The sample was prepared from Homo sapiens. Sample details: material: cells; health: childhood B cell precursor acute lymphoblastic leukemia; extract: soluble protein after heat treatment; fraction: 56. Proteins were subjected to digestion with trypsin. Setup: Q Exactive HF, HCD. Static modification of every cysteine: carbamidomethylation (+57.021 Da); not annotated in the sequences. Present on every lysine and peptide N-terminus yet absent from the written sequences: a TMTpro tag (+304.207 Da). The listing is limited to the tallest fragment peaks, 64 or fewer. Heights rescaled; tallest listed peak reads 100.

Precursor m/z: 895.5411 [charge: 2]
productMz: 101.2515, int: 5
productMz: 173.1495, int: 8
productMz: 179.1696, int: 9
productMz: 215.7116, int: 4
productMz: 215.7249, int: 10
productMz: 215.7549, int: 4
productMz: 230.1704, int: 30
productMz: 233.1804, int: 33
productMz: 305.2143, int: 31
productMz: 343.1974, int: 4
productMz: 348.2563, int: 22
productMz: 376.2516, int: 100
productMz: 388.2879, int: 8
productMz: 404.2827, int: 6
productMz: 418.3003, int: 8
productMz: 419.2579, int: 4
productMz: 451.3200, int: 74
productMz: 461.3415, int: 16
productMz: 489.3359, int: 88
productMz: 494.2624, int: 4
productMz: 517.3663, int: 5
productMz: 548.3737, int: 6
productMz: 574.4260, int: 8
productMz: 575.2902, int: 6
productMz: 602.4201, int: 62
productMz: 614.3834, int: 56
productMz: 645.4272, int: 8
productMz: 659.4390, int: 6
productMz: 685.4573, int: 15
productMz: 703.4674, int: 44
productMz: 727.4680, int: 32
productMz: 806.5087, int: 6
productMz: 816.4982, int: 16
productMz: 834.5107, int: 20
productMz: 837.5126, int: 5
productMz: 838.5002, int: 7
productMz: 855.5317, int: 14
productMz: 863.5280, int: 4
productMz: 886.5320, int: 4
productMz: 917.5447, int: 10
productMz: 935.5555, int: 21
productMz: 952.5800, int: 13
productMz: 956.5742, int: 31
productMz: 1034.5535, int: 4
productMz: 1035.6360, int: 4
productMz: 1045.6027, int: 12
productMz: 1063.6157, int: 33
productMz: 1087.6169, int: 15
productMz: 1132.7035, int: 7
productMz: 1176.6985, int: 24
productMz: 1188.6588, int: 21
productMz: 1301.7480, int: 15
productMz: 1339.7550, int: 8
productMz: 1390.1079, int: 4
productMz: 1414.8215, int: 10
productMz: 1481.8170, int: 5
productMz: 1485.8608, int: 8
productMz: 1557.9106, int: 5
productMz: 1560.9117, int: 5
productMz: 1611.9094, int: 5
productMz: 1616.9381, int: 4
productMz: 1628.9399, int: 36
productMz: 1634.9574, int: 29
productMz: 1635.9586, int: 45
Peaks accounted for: cleaved tag (305.2143); int. TQL (343.1974); a1 (348.2563); b1 (376.2516); y1 (451.3200); a2 (461.3415); b2 (489.3359); a3 (574.4260); b3 (602.4201); y2 (614.3834); b4-H2O (685.4573); b4 (703.4674); y3 (727.4680); a5 (806.5087); b5-H2O (816.4982); b5 (834.5107); y4-H2O (837.5126); y4-NH3 (838.5002); y4 (855.5317); p-H2O++ (886.5320); b6-H2O (917.5447); b6 (935.5555); y5 (956.5742); b7-H2O (1045.6027); b7 (1063.6157); y6 (1087.6169); b8 (1176.6985); y7 (1188.6588); y8 (1301.7480); b9 (1339.7550); y9 (1414.8215)
Putative peptide: AILTMTQLYK (high, 99%)
Precursor mass error: +0.4 ppm
Bonds covered: 9 of 9
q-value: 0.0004
Protein: Symplekin (SYMPK, Q92797)
Protein positions: 129-138
Organism: Homo sapiens
Measured neutral mass: 1789.068 Da
Order not fixed by the main ion series: none